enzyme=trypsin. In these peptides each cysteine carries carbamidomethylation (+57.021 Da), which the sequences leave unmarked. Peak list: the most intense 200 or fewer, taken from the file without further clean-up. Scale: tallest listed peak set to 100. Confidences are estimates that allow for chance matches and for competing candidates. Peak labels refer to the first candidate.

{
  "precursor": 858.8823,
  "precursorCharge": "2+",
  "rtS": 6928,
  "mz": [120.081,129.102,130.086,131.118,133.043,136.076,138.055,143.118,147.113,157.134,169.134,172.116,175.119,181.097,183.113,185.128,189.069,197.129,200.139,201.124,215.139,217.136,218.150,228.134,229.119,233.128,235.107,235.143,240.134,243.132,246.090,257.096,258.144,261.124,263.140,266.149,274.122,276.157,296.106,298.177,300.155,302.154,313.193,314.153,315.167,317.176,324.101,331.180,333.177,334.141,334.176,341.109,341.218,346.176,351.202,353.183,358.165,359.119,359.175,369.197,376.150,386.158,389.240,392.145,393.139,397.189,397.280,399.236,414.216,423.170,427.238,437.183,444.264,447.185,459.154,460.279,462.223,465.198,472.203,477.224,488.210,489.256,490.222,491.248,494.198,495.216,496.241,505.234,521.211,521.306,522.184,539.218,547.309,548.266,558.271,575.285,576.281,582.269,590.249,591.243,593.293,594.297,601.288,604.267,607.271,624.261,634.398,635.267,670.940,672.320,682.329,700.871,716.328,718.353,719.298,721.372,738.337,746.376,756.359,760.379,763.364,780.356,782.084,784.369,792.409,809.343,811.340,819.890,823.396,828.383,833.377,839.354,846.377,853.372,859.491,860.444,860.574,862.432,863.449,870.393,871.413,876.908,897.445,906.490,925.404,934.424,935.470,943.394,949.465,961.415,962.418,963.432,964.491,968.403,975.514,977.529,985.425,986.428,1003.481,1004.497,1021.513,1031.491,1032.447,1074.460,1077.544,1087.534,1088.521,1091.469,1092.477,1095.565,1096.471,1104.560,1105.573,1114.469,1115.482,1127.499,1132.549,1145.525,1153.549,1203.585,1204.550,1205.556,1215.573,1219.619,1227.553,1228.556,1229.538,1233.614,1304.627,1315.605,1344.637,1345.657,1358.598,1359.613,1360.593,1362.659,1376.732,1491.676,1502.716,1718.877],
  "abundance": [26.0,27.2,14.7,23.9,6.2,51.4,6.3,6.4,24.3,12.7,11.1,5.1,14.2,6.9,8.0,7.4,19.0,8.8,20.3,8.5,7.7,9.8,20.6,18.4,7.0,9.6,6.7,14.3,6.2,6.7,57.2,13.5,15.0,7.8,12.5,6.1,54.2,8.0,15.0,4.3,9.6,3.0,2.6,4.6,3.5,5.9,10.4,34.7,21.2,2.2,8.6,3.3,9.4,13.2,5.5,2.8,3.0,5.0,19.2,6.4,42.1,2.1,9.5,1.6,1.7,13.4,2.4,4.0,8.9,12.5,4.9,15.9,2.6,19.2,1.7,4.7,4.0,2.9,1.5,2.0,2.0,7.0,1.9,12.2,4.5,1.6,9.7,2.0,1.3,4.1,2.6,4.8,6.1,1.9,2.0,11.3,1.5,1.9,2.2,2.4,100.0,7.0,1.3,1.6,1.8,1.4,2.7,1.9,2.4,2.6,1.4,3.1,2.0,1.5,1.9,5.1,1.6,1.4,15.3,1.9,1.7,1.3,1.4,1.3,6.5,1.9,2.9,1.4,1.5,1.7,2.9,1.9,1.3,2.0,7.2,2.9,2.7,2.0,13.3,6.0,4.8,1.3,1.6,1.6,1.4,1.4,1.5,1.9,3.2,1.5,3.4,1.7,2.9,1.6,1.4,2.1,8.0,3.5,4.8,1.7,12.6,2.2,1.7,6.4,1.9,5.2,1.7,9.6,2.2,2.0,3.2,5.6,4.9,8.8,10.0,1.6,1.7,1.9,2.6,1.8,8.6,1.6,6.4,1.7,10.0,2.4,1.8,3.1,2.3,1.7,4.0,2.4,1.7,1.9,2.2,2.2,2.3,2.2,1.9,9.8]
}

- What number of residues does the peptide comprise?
  15 residues in total.

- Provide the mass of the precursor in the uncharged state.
  1715.750 Da, where the mass equals 2 times (m/z − 1.00728).

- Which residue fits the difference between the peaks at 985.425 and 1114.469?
  For a gap of 129.044, the match is glutamate (E), with residue mass 129.043.

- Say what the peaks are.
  [(147.113, "y1"), (218.150, "y2"), (333.177, "y3"), (496.241, "y4"), (593.293, "y5"), (756.359, "y6"), (870.393, "y7"), (985.425, "y8"), (1114.469, "y9"), (1227.553, "y10"), (1358.598, "y11"), (189.069, "b2"), (246.090, "b3"), (359.175, "b4"), (961.415, "b9"), (129.102, "y1-H2O"), (130.086, "y1-NH3"), (200.139, "y2-H2O"), (201.124, "y2-NH3"), (315.167, "y3-H2O"), (575.285, "y5-H2O"), (853.372, "y7-NH3"), (968.403, "y8-NH3"), (472.203, "b5-H2O"), (943.394, "b9-H2O"), (331.180, "a4"), (228.134, "GGL internal"), (302.154, "GLM internal"), (341.109, "EDN-H2O internal"), (359.119, "EDN internal"), (376.150, "PYD internal"), (393.139, "DNY internal"), (447.185, "PYDA internal"), (522.184, "EDNY internal"), (136.076, "immonium Y"), (594.297, "y5 M+1"), (986.428, "y8 M+1"), (1115.482, "y9 M+1"), (1228.556, "y10 M+1"), (1359.613, "y11 M+1")]

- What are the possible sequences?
  MGGLMLEDNYPYDAK [very high]

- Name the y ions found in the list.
  y1, y2, y3, y4, y5, y6, y7, y8, y9, y10 and y11.

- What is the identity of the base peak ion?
  The peak at m/z 593.293 is assigned to y5, which represents the last 5 residues (PYDAK), charge 1+.